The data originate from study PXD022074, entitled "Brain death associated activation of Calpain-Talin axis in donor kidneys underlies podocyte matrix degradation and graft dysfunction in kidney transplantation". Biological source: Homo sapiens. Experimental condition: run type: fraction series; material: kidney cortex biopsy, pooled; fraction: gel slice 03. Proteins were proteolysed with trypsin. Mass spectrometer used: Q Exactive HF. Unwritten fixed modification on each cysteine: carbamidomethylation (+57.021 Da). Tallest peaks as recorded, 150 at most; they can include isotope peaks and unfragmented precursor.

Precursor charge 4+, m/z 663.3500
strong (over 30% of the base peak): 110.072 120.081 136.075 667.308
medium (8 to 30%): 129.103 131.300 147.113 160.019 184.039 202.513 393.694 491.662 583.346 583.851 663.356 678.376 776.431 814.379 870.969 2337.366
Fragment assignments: 120.081 -> F immonium, 110.072 -> H immonium, 136.075 -> Y immonium, 667.308 -> b7, 129.103 -> y1-18, 678.376 -> y11^2+, 776.431 -> y13^2+, 814.379 -> b8, 147.113 -> y1
Proposed sequence: SSVHANAFPSTPVNPLRLDVTYHK
Assignment confidence: 0.60